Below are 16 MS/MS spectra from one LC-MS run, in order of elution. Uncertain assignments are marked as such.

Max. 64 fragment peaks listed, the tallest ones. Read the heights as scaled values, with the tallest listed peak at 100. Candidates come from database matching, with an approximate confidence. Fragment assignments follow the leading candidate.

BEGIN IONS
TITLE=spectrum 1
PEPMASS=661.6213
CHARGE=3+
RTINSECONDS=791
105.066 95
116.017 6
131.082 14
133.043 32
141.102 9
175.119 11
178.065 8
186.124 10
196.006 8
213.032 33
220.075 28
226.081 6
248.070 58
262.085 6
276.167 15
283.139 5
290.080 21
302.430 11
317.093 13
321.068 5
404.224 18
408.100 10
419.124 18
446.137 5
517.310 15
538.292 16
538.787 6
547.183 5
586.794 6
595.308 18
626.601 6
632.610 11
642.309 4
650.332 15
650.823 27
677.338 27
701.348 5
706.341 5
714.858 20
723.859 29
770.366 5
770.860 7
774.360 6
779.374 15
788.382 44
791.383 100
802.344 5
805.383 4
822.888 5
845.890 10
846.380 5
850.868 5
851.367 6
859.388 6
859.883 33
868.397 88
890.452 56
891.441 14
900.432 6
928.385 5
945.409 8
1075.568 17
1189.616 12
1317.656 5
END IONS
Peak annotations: 175.12 is y1 | 276.17 is y2 | 404.22 is y3 | 517.31 is y4 | 677.34 is y5 | 791.38 is y6 | 890.45 is y7 | 1075.57 is y8 | 538.29 is y8²⁺ | 1189.62 is y9 | 595.31 is y9²⁺ | 723.86 is y11²⁺ | 788.38 is y12²⁺ | 868.40 is y13²⁺ | 632.61 is y14³⁺ | 248.07 is b2 | 408.10 is b3 | 774.36 is y6-NH3 | 586.79 is y9-NH3²⁺ | 650.33 is y10-H2O²⁺ | 650.82 is y10-NH3²⁺ | 714.86 is y11-H2O²⁺ | 779.37 is y12-H2O²⁺ | 859.39 is y13-H2O²⁺ | 859.88 is y13-NH3²⁺ | 220.08 is a2 | 262.09 is C(+57.02)E-CO internal | 290.08 is C(+57.02)E internal | 321.07 is C(+57.02)C(+57.02) internal | 419.12 is C(+57.02)EE internal | 547.18 is C(+57.02)EEQ internal | 133.04 is C(cam) immonium
Ranked matches:
#1 SC(+57.02)C(+57.02)EEQNK(+57.02)VNC(+57.02)LQTR (prob. 90%)
Share of listed intensity explained: 70%
From protein: Afamin (AFM, P43652)
Residues: 191-205
Order not shown by the fragments: E5-Q6

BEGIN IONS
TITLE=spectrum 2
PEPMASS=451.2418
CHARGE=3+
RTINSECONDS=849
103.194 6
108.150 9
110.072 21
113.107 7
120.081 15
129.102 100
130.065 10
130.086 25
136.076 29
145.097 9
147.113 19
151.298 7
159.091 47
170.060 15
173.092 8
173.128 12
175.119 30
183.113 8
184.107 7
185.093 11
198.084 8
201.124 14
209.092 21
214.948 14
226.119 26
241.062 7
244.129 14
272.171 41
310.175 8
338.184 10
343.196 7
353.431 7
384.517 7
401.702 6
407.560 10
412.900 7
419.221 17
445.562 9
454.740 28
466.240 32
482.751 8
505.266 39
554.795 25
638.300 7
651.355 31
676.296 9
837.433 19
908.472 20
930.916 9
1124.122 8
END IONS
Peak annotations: 175.12 is y1 | 338.18 is y2 | 466.24 is y3 | 651.36 is y4 | 837.43 is y5 | 419.22 is y5²⁺ | 908.47 is y6 | 454.74 is y6²⁺ | 505.27 is y7²⁺ | 554.80 is y8²⁺ | 412.90 is y9³⁺ | 244.13 is b2 | 343.20 is b3 | 226.12 is b2-H2O | 445.56 is prec-NH3³⁺ | 145.10 is TA-CO internal | 173.09 is TA internal | 173.13 is VT-CO internal | 183.11 is VT-H2O internal | 201.12 is VT internal | 136.08 is Y immonium | 159.09 is W immonium
Ranked matches:
#1 DKVTAWK(+57.02)QYR (prob. 90%)
Share of listed intensity explained: 51%
From protein: Inter-alpha-trypsin inhibitor heavy chain H1 (ITIH1, P19827)
Residues: 115-124
Order not shown by the fragments: none

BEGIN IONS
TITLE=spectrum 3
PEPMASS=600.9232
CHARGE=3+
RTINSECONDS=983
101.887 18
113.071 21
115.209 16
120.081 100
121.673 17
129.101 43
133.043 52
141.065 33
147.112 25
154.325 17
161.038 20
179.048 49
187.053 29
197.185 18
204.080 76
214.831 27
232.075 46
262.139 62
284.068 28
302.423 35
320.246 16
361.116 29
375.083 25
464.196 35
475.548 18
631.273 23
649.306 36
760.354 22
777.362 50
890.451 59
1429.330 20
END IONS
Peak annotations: 147.11 is y1 | 262.14 is y2 | 464.20 is y4 | 649.31 is y5 | 777.36 is y6 | 890.45 is y7 | 232.08 is b2 | 361.12 is b3 | 129.10 is y1-H2O | 760.35 is y6-NH3 | 133.04 is a1 | 204.08 is a2 | 120.08 is F immonium
Ranked matches:
#1 C(+57.02)AEENC(+57.02)FIQK(+57.02)SDDK (prob. 75%)

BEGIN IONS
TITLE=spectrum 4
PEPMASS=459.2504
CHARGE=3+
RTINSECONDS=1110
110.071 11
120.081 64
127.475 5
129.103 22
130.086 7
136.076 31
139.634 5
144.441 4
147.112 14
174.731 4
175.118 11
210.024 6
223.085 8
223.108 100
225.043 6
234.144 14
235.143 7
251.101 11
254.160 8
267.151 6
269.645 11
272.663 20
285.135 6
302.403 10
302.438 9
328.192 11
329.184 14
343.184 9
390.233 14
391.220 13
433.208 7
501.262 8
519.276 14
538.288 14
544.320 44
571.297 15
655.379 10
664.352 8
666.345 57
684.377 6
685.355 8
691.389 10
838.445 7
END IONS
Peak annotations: 175.12 is y1 | 544.32 is y4 | 272.66 is y4²⁺ | 691.39 is y5 | 838.45 is y6 | 254.16 is b2 | 391.22 is b3 | 538.29 is b4 | 269.65 is b4²⁺ | 685.36 is b5 | 343.18 is b5²⁺ | 110.07 is H immonium | 120.08 is F immonium
Ranked matches:
#1 RPHFFFPK(+57.02)SR (prob. 70%)

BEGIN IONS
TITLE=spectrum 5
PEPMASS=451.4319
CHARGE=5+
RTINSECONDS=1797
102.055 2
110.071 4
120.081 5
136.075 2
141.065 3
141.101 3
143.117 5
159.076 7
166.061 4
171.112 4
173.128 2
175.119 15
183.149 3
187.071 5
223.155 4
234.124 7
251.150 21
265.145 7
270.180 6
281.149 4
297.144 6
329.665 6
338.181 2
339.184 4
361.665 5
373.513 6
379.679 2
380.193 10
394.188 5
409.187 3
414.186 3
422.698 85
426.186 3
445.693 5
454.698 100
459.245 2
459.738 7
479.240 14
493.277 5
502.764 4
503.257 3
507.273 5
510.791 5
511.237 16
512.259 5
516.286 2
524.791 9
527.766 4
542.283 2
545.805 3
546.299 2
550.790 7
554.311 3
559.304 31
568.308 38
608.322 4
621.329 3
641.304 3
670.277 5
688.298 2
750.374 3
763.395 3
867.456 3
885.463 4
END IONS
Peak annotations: 175.12 is y1 | 297.14 is y4²⁺ | 361.67 is y5²⁺ | 426.19 is y6²⁺ | 454.70 is y7²⁺ | 511.24 is y8²⁺ | 373.51 is y9³⁺ | 251.15 is b2 | 380.19 is b3 | 493.28 is b4 | 621.33 is b5 | 750.37 is b6 | 524.79 is b8²⁺ | 568.31 is b9²⁺ | 265.15 is y4-CH4SO²⁺ | 329.67 is y5-CH4SO²⁺ | 394.19 is y6-CH4SO²⁺ | 422.70 is y7-CH4SO²⁺ | 445.69 is y7-H2O²⁺ | 479.24 is y8-CH4SO²⁺ | 459.25 is b7-H2O²⁺ | 459.74 is b7-NH3²⁺ | 559.30 is b9-H2O²⁺ | 608.32 is b10-NH3²⁺ | 223.16 is a2 | 143.12 is LG-CO internal | 159.08 is GE-CO internal | 171.11 is LG internal | 187.07 is GE internal | 102.06 is E immonium | 110.07 is H immonium
Ranked matches:
#1 LHELQEK(+57.02)LSPLGEEM(+15.99)RDR (prob. 70%)

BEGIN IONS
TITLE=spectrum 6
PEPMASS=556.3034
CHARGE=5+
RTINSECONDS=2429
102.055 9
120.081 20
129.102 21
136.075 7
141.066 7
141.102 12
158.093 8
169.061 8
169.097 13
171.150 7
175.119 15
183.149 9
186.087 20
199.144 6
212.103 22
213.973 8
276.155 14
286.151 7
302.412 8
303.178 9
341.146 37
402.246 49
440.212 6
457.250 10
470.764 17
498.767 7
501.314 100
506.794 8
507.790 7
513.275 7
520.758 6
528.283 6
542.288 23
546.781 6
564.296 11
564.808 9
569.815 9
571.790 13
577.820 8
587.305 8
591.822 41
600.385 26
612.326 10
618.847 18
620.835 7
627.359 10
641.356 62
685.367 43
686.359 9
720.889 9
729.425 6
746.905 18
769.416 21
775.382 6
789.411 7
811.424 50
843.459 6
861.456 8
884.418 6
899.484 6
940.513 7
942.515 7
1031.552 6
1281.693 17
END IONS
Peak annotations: 276.16 is y2 | 587.31 is y5 | 775.38 is y7 | 1031.55 is y9 | 685.37 is y12²⁺ | 457.25 is y12³⁺ | 720.89 is y13²⁺ | 769.42 is y14²⁺ | 513.28 is y14³⁺ | 899.48 is y16²⁺ | 186.09 is b2 | 564.30 is b11²⁺ | 620.84 is b12²⁺ | 129.10 is y1-H2O | 571.79 is y10-NH3²⁺ | 169.06 is b2-NH3 | 861.46 is b9-H2O | 612.33 is b12-NH3²⁺ | 158.09 is a2 | 102.06 is E immonium | 120.08 is F immonium
Ranked matches:
#1 ANAGKPKDPTFIPAPIQAK(+57.02)TSPVDEK (prob. 40%)

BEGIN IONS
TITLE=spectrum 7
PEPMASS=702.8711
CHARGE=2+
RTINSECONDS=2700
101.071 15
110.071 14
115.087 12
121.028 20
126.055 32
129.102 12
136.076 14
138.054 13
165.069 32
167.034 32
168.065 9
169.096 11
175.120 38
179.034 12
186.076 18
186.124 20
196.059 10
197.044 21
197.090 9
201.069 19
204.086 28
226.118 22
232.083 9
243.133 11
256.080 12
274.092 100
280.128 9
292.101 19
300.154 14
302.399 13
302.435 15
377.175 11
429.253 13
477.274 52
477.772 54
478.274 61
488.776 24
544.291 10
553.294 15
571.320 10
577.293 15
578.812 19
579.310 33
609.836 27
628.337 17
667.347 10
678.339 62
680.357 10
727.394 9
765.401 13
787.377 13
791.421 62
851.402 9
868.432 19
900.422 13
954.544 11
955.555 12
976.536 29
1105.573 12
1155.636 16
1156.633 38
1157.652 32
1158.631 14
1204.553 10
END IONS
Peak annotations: 175.12 is y1 | 377.18 is y3 | 577.29 is y5 | 678.34 is y6 | 791.42 is y7 | 976.54 is y8 | 488.78 is y8²⁺ | 1105.57 is y9 | 553.29 is y9²⁺ | 609.84 is y10²⁺ | 667.35 is y11²⁺ | 300.15 is b3 | 727.39 is b6 | 544.29 is y9-H2O²⁺
Ranked matches:
#1 ADLEK(+57.02)LTSLSDR (prob. 75%)

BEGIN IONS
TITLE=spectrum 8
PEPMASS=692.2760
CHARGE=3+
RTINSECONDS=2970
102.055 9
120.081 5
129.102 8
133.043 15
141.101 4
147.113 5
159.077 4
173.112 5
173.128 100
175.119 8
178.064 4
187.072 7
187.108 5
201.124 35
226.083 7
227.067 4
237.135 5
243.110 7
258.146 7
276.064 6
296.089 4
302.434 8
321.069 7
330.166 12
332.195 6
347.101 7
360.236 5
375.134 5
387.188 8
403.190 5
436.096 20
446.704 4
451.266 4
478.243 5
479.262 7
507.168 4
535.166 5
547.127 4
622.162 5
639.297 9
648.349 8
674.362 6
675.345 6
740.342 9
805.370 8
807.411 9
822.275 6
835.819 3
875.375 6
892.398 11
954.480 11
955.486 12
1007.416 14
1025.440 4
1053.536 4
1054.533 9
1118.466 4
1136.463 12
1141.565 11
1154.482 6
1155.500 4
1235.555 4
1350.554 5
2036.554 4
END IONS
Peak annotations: 147.11 is y1 | 332.20 is y3 | 479.26 is y4 | 639.30 is y5 | 740.34 is y6 | 1025.44 is y9 | 1154.48 is y10 | 201.12 is b2 | 258.15 is b3 | 387.19 is b4 | 822.28 is b7 | 129.10 is y1-H2O | 805.37 is y7-H2O | 403.19 is y7-H2O²⁺ | 892.40 is y8-H2O | 446.70 is y8-H2O²⁺ | 1136.46 is y10-H2O | 835.82 is y14-H2O²⁺ | 173.13 is a2 | 159.08 is GE-CO internal | 187.07 is GE internal | 276.06 is C(+57.02)D internal | 321.07 is C(+57.02)C(+57.02) internal | 347.10 is GEC(+57.02) internal | 375.13 is C(+57.02)DV internal | 436.10 is C(+57.02)C(+57.02)D internal | 535.17 is C(+57.02)C(+57.02)DV internal | 102.06 is E immonium | 120.08 is F immonium | 133.04 is C(cam) immonium
Ranked matches:
#1 SLGEC(+57.02)C(+57.02)DVEDST(-18.01)TC(+57.02)FNAK (prob. 65%)
#2 SLGEC(+57.02)C(+57.02)DVEDS(-18.01)TTC(+57.02)FNAK (prob. 15%)
#3 SLGEC(+57.02)C(+57.02)DVED(-18.01)STTC(+57.02)FNAK (prob. 5%)
The doubt is over which residue is modified.
From protein: Vitamin D-binding protein (GC, P02774)
Residues: 371-388

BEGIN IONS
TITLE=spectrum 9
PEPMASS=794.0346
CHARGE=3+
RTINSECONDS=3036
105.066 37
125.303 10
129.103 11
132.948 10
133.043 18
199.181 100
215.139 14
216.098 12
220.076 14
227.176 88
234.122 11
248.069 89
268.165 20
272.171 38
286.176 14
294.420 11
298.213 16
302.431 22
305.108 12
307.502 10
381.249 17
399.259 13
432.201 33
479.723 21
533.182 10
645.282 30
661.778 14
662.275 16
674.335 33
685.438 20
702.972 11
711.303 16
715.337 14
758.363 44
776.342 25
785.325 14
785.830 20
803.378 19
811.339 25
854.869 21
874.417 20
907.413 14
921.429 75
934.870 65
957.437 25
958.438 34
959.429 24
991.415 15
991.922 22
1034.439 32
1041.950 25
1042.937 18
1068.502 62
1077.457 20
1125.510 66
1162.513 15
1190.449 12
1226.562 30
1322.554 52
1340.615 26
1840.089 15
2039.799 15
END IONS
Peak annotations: 272.17 is y2 | 432.20 is y3 | 674.34 is y5 | 803.38 is y6 | 874.42 is y7 | 1034.44 is y8 | 1162.51 is y9 | 1322.55 is y10 | 661.78 is y10²⁺ | 711.30 is y11²⁺ | 811.34 is y13²⁺ | 854.87 is y14²⁺ | 934.87 is y15²⁺ | 991.42 is y16²⁺ | 1041.95 is y17²⁺ | 1077.46 is y18²⁺ | 227.18 is b2 | 298.21 is b3 | 399.26 is b4 | 1125.51 is y19-NH3²⁺ | 381.25 is b4-H2O | 199.18 is a2 | 215.14 is TL internal | 220.08 is C(+57.02)S-CO internal | 248.07 is C(+57.02)S internal | 268.17 is LAT-H2O internal | 286.18 is LAT internal | 133.04 is C(cam) immonium | 662.28 is y10²⁺+i | 991.92 is y16²⁺+i
Ranked matches:
#1 LLATLC(+57.02)SAEVC(+57.02)QC(+57.02)AEGK(+57.02)C(+57.02)PR (prob. 75%)

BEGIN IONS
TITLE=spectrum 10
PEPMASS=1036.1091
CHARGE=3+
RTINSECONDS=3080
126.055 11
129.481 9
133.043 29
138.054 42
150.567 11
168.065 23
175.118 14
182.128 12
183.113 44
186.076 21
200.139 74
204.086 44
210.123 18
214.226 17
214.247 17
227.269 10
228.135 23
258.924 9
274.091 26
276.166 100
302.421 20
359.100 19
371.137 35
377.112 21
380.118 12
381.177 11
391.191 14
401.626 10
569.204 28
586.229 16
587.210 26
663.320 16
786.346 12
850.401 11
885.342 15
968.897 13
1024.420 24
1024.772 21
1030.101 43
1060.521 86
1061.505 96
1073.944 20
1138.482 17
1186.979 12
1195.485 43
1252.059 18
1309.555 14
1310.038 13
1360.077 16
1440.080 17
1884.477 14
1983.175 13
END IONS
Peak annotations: 175.12 is y1 | 276.17 is y2 | 391.19 is y3 | 850.40 is y7 | 1061.51 is y9 | 786.35 is y13²⁺ | 1073.94 is y18²⁺ | 1138.48 is y19²⁺ | 1195.49 is y20²⁺ | 1252.06 is y21²⁺ | 1309.56 is y22²⁺ | 1360.08 is y23²⁺ | 1440.08 is y24²⁺ | 228.14 is b2 | 1186.98 is y20-NH3²⁺ | 210.12 is b2-H2O | 371.14 is b3-NH3 | 586.23 is b5-H2O | 587.21 is b5-NH3 | 885.34 is b15-NH3²⁺ | 200.14 is a2 | 1030.10 is prec-H2O³⁺ | 359.10 is C(+57.02)TD-H2O internal | 377.11 is C(+57.02)TD internal | 133.04 is C(cam) immonium
Ranked matches:
#1 QVC(+57.02)TDINEC(+57.02)ETGQHNC(+57.02)VPNSVC(+57.02)IN(+0.98)TR (prob. 85%)
#2 QVC(+57.02)TDINEC(+57.02)ETGQHN(+0.98)C(+57.02)VPNSVC(+57.02)INTR (prob. 5%)
The doubt is over which residue is modified.
Share of listed intensity explained: 56%
From protein: Cartilage oligomeric matrix protein (COMP, P49747)
Residues: 176-201
Order not shown by the fragments: Q1-V2, C9-Q13, H14-V17, P18-N19, S20-I23

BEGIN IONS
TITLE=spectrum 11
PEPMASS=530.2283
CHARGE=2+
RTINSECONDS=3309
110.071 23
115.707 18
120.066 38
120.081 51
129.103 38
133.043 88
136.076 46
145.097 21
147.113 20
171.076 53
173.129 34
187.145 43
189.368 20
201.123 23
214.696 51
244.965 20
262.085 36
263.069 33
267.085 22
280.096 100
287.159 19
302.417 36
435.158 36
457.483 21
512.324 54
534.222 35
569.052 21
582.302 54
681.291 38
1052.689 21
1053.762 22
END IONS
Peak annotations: 120.07 is y1 | 280.10 is y2 | 435.16 is b4 | 534.22 is b5 | 681.29 is b6 | 262.09 is y2-H2O | 145.10 is a2 | 120.08 is F immonium | 133.04 is C(cam) immonium
Ranked matches:
#1 TAM(+15.99)DVFVC(+57.02)T (prob. 99%)
Share of listed intensity explained: 39%
From protein: Vitamin D-binding protein (GC, P02774)
Residues: 304-312
Order not shown by the fragments: T1-D4

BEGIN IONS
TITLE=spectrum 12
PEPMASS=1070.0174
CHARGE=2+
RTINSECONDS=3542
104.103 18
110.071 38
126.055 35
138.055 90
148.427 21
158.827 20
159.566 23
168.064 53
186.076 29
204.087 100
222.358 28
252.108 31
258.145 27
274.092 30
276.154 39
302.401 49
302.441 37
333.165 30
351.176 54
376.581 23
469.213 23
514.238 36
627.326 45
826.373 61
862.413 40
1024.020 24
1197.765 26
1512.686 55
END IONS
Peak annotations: 276.15 is y2 | 862.41 is y8 | 1512.69 is y14 | 252.11 is b2 | 351.18 is b3 | 514.24 is b4 | 627.33 is b5 | 258.15 is y2-H2O | 333.17 is b3-H2O | 110.07 is H immonium
Ranked matches:
#1 HNVYIN(+0.98)GITYTPVSSTN(+0.98)EK (prob. 70%)

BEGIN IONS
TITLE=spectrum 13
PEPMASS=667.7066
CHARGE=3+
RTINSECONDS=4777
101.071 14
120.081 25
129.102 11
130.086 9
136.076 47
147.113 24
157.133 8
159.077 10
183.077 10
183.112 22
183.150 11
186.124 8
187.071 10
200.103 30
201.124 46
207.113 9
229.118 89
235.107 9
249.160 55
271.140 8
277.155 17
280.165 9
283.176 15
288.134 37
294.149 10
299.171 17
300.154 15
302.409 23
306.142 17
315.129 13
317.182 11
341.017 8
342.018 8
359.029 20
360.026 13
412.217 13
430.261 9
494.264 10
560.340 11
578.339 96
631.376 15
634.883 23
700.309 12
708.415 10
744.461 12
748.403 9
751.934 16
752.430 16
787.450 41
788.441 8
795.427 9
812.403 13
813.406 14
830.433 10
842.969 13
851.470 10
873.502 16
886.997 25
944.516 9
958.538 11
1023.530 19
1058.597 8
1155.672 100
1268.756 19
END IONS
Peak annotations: 147.11 is y1 | 560.34 is y5 | 631.38 is y6 | 744.46 is y7 | 873.50 is y8 | 1155.67 is y10 | 578.34 is y10²⁺ | 1268.76 is y11 | 634.88 is y11²⁺ | 708.42 is y12²⁺ | 751.93 is y13²⁺ | 787.45 is y14²⁺ | 887.00 is y16²⁺ | 944.52 is y17²⁺ | 229.12 is b2 | 300.15 is b3 | 129.10 is y1-H2O | 130.09 is y1-NH3 | 842.97 is y15-NH3²⁺ | 201.12 is a2 | 159.08 is AS internal | 187.07 is DA internal | 200.10 is AQ internal | 207.11 is SF-CO internal | 235.11 is SF internal | 271.14 is AQA internal | 283.18 is PK(+57.02) internal | 288.13 is ASF-H2O internal | 306.14 is ASF internal | 315.13 is DAQ internal | 412.22 is PK(+57.02)E internal | 101.07 is Q immonium | 120.08 is F immonium | 752.43 is y13²⁺+i
Ranked matches:
#1 LDAQASFLPK(+57.02)ELAAQTIK (prob. 75%)

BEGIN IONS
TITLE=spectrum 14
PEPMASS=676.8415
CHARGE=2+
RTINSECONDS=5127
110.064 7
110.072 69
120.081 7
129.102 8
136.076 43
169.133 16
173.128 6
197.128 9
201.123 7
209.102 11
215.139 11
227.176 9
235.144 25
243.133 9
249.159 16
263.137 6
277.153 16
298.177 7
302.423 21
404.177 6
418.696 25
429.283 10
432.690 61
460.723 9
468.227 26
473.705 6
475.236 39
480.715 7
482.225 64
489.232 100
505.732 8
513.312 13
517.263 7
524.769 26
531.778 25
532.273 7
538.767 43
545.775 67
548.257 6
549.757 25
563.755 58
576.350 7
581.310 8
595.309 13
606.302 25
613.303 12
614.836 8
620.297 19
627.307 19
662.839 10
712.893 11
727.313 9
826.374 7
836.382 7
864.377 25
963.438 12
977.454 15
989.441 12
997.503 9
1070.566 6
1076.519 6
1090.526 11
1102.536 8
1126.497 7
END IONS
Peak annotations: 263.14 is y2 | 864.38 is b7 | 977.45 is b8 | 1090.53 is b9 | 836.38 is a7 | 120.08 is F immonium | 136.08 is Y immonium
Ranked matches:
#1 ESINYQELIPF (prob. 25%)

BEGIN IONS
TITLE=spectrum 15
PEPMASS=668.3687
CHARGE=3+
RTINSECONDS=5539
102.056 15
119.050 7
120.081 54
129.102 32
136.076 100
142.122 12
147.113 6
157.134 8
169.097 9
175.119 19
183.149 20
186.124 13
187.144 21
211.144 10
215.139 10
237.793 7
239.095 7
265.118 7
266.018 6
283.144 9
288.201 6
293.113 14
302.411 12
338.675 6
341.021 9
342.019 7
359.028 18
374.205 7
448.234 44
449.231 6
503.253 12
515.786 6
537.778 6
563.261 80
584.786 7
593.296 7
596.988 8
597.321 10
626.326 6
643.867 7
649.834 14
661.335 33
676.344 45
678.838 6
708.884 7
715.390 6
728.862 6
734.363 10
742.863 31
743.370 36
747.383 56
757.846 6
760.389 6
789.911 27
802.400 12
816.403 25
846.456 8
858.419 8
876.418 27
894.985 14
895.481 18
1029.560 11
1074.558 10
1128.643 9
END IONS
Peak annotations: 147.11 is y1 | 661.34 is y6 | 760.39 is y7 | 1074.56 is y9 | 537.78 is y9²⁺ | 643.87 is y11²⁺ | 789.91 is y13²⁺ | 846.46 is y14²⁺ | 894.99 is y15²⁺ | 596.99 is y15³⁺ | 215.14 is b2 | 129.10 is y1-H2O | 743.37 is y7-NH3 | 187.14 is a2 | 374.21 is PLY internal | 503.25 is PLYE internal | 102.06 is E immonium | 136.08 is Y immonium | 597.32 is y15³⁺+i | 895.48 is y15²⁺+i
Ranked matches:
#1 LTPLYELVK(+57.02)EVPC(+57.02)ASVK (prob. 65%)
#2 LTPLYELVKE(+57.02)VPC(+57.02)ASVK (prob. 10%)
The doubt is over which residue is modified.

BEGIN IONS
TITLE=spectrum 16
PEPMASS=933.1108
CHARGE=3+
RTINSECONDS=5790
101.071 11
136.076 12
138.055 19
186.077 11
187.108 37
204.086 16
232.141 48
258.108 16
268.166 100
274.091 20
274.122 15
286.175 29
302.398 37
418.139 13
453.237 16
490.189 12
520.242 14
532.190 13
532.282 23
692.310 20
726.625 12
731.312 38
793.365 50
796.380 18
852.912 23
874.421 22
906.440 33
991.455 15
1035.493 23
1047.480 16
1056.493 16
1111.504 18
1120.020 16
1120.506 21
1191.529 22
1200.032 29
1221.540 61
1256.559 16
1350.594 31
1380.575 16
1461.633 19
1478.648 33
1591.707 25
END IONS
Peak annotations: 232.14 is y2 | 532.28 is y4 | 692.31 is y5 | 793.37 is y6 | 906.44 is y7 | 1035.49 is y8 | 1221.54 is y10 | 1350.59 is y11 | 1478.65 is y12 | 1591.71 is y13 | 796.38 is y13²⁺ | 852.91 is y14²⁺ | 991.46 is y16²⁺ | 1120.02 is y18²⁺ | 1200.03 is y19²⁺ | 1256.56 is y20²⁺ | 187.11 is b2 | 286.18 is b3 | 1461.63 is y12-NH3 | 731.31 is y12-NH3²⁺ | 1047.48 is y17-NH3²⁺ | 1111.50 is y18-NH3²⁺ | 1191.53 is y19-NH3²⁺ | 268.17 is b3-H2O | 258.11 is QE internal | 274.12 is LC(+57.02) internal | 418.14 is C(+57.02)QE internal | 520.24 is ENYL internal | 101.07 is Q immonium | 136.08 is Y immonium
Ranked matches:
#1 VSVLC(+57.02)QENYLIQEGEEITC(+57.02)K(+57.02)DGR (prob. 70%)
#2 VSVLC(+57.02)QENYLIQEGEEITC(+57.02)KD(+57.02)GR (prob. 5%)
The doubt is over which residue is modified.

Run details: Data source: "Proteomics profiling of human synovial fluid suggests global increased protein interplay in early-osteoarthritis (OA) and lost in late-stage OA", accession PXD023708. Sample species: Homo sapiens. Conditions of this sample: material: synovial fluid; clinical group: knee osteoarthritis. Digestion enzyme: trypsin. The peptide ions were fragmented by HCD; the mass spectrometer was Q Exactive HF-X.